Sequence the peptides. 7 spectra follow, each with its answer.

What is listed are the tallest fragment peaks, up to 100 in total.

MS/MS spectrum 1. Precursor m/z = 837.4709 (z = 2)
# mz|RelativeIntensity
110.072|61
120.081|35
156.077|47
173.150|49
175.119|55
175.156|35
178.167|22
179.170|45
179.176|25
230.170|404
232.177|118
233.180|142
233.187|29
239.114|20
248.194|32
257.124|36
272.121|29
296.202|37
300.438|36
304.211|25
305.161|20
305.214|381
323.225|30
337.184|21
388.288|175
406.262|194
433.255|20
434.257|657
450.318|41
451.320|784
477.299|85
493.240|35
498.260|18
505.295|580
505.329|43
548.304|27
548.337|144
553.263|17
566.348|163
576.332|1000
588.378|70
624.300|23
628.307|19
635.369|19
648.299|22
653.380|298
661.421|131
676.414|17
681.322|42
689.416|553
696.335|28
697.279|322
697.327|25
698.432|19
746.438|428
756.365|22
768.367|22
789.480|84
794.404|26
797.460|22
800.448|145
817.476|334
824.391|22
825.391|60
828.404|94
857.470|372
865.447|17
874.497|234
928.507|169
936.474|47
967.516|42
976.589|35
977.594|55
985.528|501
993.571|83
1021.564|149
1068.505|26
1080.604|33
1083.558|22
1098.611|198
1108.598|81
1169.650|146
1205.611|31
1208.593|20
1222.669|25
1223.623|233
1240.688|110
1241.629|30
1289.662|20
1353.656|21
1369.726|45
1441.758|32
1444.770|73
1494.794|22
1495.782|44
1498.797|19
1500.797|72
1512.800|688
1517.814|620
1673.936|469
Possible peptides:
* (tmtpro)-EAALGAGFSDK(tmtpro)	99%
Molecular formula: C62[13C]14H122N14[15N]4O23
Matched intensity: 67%
Bond coverage: 10 of 10
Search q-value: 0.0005
Protein's organism: Homo sapiens
Fragment assignments:
y1: 451.320
y2: 566.348
y3: 653.380
y4: 800.448
y5: 857.470
y6: 928.507
y7: 985.528
y8: 1098.611
y9: 1169.650
y10: 1240.688
b1: 434.257
b2: 505.295
b3: 576.332
b4: 689.416
b5: 746.438
b6: 817.476
b7: 874.497
b8: 1021.564
b9: 1108.598
b10: 1223.623
y3-H2O: 635.369
y7-H2O: 967.516
y8-H2O: 1080.604
y10-H2O: 1222.669
b10-H2O: 1205.611
a1: 406.262
a2: 477.299
a3: 548.337
a4: 661.421
a6: 789.480
a8: 993.571
precursor: 1673.936
immonium F: 120.081
whole tag: 305.214

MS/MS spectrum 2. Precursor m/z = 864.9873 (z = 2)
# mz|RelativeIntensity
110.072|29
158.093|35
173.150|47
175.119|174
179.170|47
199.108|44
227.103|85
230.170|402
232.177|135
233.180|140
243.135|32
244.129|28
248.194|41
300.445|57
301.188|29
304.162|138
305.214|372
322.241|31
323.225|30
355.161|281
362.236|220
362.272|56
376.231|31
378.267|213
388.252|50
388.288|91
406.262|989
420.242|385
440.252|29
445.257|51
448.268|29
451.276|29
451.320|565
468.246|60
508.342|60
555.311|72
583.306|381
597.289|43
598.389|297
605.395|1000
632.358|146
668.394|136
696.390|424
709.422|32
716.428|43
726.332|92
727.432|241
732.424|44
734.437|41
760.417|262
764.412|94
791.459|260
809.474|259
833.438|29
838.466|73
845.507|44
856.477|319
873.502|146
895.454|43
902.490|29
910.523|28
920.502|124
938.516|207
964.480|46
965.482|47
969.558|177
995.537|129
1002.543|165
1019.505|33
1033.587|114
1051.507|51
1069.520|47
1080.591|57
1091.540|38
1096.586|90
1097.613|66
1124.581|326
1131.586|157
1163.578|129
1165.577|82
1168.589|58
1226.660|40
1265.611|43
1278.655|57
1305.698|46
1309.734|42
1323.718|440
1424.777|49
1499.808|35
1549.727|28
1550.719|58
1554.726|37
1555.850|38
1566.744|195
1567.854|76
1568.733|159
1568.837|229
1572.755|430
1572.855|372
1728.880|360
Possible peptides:
* (tmtpro)-DYILEGEPGK(tmtpro)	99%
Molecular formula: C66[13C]14H127N13[15N]4O24
Matched intensity: 38%
Bond coverage: 9 of 9
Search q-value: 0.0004
Protein's organism: Homo sapiens
Fragment assignments:
y1: 451.320
y2: 508.342
y3: 605.395
y4: 734.437
y5: 791.459
y6: 920.502
y7: 1033.587
y9: 1309.734
b1: 420.242
b2: 583.306
b3: 696.390
b4: 809.474
b5: 938.516
b6: 995.537
b7: 1124.581
b9: 1278.655
y4-H2O: 716.428
y6-H2O: 902.490
a2: 555.311
a3: 668.394
a5: 910.523
a7: 1096.586
precursor-NH3(2+): 856.477
whole tag: 305.214

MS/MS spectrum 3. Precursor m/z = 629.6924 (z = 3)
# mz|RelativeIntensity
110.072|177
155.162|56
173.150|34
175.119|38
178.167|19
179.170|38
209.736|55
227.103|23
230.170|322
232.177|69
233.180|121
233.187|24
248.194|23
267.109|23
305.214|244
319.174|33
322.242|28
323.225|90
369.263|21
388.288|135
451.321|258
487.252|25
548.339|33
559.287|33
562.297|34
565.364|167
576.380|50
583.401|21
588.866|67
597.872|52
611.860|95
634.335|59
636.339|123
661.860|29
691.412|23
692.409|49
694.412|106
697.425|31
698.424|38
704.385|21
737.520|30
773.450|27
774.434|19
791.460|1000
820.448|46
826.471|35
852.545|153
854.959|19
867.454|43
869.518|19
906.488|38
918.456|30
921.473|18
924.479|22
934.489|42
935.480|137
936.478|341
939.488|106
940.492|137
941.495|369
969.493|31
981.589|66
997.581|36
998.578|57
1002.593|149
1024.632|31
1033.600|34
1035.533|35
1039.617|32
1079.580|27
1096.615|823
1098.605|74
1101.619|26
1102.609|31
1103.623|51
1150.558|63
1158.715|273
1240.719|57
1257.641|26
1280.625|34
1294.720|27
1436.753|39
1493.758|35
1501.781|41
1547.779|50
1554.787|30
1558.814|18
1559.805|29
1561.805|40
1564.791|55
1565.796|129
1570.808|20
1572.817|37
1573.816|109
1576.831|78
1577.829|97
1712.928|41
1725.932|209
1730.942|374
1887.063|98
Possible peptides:
* (tmtpro)-K(tmtpro)DEDPENK(tmtpro)	99%
Molecular formula: C63[13C]21H138N14[15N]6O27
Matched intensity: 36%
Bond coverage: 7 of 7
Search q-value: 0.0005
Protein's organism: Homo sapiens
Fragment assignments:
y1: 451.321
y2: 565.364
y3: 694.412
y4: 791.460
y5: 906.488
y6: 1035.533
y7: 1150.558
b1: 737.520
b1(2+): 369.263
b2: 852.545
b3: 981.589
b4: 1096.615
b6(2+): 661.860
b7: 1436.753
y2-NH3: 548.339
y4-H2O: 773.450
y4-NH3: 774.434
b4-NH3: 1079.580
precursor: 1887.063
whole tag: 305.214

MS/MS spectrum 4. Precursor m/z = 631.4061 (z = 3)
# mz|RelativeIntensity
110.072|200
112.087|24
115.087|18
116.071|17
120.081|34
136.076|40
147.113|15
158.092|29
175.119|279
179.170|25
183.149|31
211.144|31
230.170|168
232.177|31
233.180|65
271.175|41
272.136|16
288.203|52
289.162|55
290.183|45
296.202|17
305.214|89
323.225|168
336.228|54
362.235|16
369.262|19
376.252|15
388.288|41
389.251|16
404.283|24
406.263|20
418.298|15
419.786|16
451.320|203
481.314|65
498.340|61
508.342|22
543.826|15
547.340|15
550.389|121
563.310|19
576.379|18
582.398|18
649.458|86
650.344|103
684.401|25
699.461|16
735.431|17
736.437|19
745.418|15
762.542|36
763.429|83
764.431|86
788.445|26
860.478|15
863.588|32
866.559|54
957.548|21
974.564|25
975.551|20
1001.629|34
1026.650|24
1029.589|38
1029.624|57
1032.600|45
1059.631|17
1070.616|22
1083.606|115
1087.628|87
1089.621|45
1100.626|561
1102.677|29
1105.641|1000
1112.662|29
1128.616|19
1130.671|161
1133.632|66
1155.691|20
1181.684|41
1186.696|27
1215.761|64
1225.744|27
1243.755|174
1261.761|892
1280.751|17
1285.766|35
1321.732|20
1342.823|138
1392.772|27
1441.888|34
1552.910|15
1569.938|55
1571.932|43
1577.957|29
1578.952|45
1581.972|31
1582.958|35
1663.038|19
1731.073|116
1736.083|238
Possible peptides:
* (tmtpro)-K(tmtpro)EYTIVVK(tmtpro)	99%
Molecular formula: C70[13C]21H153N13[15N]6O22
Matched intensity: 20%
Bond coverage: 7 of 7
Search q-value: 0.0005
Protein's organism: Homo sapiens
Fragment assignments:
y1: 451.320
y2: 550.389
y3: 649.458
y4: 762.542
y5: 863.588
y6: 1026.650
y7: 1155.691
b1(2+): 369.262
b2: 866.559
b3: 1029.624
b4: 1130.671
b5: 1243.755
b6: 1342.823
b7: 1441.888
b4-H2O: 1112.662
b5-H2O: 1225.744
a3: 1001.629
a4: 1102.677
a5: 1215.761
immonium Y: 136.076
whole tag: 305.214

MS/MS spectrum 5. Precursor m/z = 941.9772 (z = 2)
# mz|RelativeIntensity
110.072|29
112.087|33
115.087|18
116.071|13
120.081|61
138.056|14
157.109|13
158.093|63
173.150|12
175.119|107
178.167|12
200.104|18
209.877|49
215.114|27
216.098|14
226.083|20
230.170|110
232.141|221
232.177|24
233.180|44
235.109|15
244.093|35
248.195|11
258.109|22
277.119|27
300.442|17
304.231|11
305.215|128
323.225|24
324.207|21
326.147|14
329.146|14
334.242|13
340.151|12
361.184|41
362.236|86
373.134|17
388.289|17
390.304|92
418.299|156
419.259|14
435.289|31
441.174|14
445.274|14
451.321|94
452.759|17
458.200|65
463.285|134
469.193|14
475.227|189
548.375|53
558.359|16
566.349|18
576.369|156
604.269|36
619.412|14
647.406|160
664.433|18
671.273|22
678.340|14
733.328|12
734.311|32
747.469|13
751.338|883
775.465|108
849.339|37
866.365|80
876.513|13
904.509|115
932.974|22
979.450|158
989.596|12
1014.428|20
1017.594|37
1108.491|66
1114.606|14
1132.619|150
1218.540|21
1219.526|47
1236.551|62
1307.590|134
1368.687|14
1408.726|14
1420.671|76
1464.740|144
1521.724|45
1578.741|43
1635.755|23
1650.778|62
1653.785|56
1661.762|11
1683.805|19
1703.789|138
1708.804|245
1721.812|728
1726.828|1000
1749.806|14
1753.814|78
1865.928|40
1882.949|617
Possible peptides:
* (tmtpro)-GTLAQELDFENEGR	99%
Molecular formula: C74[13C]7H128N20[15N]2O29
Matched intensity: 56%
Bond coverage: 13 of 13
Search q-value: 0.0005
Protein's organism: Homo sapiens
Fragment assignments:
y1: 175.119
y2: 232.141
y3: 361.184
y4: 475.227
y5: 604.269
y6: 751.338
y7: 866.365
y8: 979.450
y9: 1108.491
y10: 1236.551
y11: 1307.590
y12: 1420.671
y13: 1521.724
b1: 362.236
b2: 463.285
b3: 576.369
b4: 647.406
b5: 775.465
b6: 904.509
b7: 1017.594
b8: 1132.619
b10: 1408.726
y1-H2O: 157.109
y1-NH3: 158.093
y2-NH3: 215.114
y4-NH3: 458.200
y6-H2O: 733.328
y6-NH3: 734.311
y7-NH3: 849.339
y10-H2O: 1218.540
y10-NH3: 1219.526
b2-H2O: 445.274
b3-H2O: 558.359
b8-H2O: 1114.606
a1: 334.242
a2: 435.289
a3: 548.375
a4: 619.412
a5: 747.469
a6: 876.513
a7: 989.596
precursor-H2O(2+): 932.974
precursor: 1882.949
int AQ: 200.104
int EN-CO: 216.098
int EN-H2O: 226.083
int EN: 244.093
int QE: 258.109
int FE: 277.119
int AQE: 329.146
int ENE: 373.134
immonium R-NH3: 112.087
immonium F: 120.081
whole tag: 305.215

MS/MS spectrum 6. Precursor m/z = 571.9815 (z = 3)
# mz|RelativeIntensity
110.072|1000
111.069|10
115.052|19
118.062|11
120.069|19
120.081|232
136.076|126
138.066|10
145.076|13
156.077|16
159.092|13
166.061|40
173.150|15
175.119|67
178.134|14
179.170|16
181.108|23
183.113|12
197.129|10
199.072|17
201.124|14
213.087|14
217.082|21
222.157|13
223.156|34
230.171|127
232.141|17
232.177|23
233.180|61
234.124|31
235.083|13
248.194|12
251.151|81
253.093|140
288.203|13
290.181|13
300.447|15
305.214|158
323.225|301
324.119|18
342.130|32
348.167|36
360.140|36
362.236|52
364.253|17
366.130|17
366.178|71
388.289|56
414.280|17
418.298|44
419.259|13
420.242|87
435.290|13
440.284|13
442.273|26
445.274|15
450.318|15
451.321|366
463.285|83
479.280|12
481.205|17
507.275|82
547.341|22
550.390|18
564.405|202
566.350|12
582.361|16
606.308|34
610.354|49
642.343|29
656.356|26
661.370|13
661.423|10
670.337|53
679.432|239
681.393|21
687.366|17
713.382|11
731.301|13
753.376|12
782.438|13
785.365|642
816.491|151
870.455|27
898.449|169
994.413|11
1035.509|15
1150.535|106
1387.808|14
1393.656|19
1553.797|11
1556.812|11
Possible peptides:
* (tmtpro)-DSYDLHDLK(tmtpro)	99%
Molecular formula: C64[13C]14H122N14[15N]4O24
Matched intensity: 65%
Bond coverage: 8 of 8
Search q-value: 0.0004
Protein's organism: Homo sapiens
Fragment assignments:
y1: 451.321
y2: 564.405
y3: 679.432
y4: 816.491
b1: 420.242
b2: 507.275
b3: 670.337
b4: 785.365
b5: 898.449
b6: 1035.509
b7: 1150.535
y3-H2O: 661.423
a2: 479.280
a3: 642.343
a5: 870.455
int LH-CO: 223.156
int LH: 251.151
int HD: 253.093
int SYD: 366.130
int DLH: 366.178
int DLHD: 481.205
immonium H: 110.072
immonium Y: 136.076
whole tag: 305.214

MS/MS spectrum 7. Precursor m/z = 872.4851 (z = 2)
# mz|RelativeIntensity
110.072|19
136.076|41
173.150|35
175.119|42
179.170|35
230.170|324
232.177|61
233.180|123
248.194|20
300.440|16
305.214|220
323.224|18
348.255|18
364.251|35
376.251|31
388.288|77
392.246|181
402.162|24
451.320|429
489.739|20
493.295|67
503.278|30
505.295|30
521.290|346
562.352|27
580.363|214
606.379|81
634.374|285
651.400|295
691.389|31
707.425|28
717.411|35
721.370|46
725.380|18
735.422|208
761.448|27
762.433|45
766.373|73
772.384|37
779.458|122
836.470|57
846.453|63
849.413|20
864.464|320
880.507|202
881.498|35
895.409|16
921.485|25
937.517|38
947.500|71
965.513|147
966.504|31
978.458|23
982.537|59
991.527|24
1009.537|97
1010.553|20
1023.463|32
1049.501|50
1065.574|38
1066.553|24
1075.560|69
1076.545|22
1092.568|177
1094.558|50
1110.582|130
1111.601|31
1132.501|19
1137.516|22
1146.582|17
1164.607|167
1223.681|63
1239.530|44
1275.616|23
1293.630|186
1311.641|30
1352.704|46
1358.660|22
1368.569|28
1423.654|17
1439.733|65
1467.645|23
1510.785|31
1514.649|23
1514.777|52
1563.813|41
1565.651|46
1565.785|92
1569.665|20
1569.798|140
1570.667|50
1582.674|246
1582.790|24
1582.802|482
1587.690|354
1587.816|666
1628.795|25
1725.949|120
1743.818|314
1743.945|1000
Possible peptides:
* (tmtpro)-SELTETQAEK(tmtpro)	99%
Molecular formula: C62[13C]14H128N14[15N]4O27
Matched intensity: 38%
Bond coverage: 9 of 9
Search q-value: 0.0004
Protein's organism: Homo sapiens
Fragment assignments:
y1: 451.320
y2: 580.363
y3: 651.400
y4: 779.458
y5: 880.507
y8: 1223.681
b1: 392.246
b2: 521.290
b3: 634.374
b4: 735.422
b5: 864.464
b6: 965.513
b8: 1164.607
y2-H2O: 562.352
y4-H2O: 761.448
y4-NH3: 762.433
b2-H2O: 503.278
b4-H2O: 717.411
b5-H2O: 846.453
b6-H2O: 947.500
b7-H2O: 1075.560
b7-NH3: 1076.545
a1: 364.251
a2: 493.295
a3: 606.379
a4: 707.425
a5: 836.470
a6: 937.517
whole tag: 305.214

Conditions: The sample was obtained from Homo sapiens. Cleavage enzyme: trypsin. Measured on Q Exactive HF-X. Note that fragments of known charge are reported as if singly charged.